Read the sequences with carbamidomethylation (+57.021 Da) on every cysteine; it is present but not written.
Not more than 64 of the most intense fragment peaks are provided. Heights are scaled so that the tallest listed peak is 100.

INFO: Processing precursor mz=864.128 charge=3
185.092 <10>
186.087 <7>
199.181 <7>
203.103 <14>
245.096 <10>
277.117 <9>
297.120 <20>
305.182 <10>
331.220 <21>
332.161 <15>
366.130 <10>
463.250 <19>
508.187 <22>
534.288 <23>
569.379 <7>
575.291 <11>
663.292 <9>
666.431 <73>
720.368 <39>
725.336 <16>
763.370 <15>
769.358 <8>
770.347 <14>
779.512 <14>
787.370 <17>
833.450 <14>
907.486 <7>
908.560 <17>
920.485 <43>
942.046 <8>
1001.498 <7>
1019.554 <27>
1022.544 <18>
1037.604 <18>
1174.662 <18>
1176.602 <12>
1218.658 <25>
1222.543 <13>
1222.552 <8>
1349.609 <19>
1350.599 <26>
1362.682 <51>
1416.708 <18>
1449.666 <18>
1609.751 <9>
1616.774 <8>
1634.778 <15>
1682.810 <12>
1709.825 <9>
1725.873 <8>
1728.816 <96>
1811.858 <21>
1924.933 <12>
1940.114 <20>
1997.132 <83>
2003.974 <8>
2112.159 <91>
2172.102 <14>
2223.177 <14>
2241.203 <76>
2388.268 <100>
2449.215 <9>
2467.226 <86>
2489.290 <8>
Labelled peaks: 569.379 [y5+] | 666.431 [y6+] | 779.512 [y7+] | 908.560 [y8+] | 1037.604 [y9+] | 1174.662 [y10+] | 942.046 [y17++] | 1940.114 [y18+] | 1997.132 [y19+] | 2112.159 [y20+] | 2241.203 [y21+] | 2388.268 [y22+] | 2489.290 [y23+] | 203.103 [b2+] | 1416.708 [b14+] | 1682.810 [b16+] | 1811.858 [b17+] | 1924.933 [b18+] | 2223.177 [y21-H2O+] | 185.092 [b2-H2O+] | 332.161 [b3-H2O+] | 2003.974 [b19-H2O+] | 277.117 [FE internal]
Peptide: TTFEDGGSGLRPVVHEELPPLLAR - almost certain
Modified residues: none
Chemical formula: C115H184N32O36
Cleavages seen: 13 of 23
Protein match: Linear gramicidin synthase subunit D (lgrD7, A0ABY3ZC86)
Measured neutral mass: 2589.362 Da
Stretches of unproven order: S8-V14, P20-R24

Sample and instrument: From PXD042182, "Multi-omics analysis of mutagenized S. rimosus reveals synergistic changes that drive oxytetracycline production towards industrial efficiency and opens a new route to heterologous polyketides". Organism of origin: Streptomyces rimosus subsp. rimosus. Sample conditions: material: cells. The digestion used trypsin. Instrument of acquisition: Q Exactive HF. Fragments with a clear isotope pattern were recalculated as singly charged ions.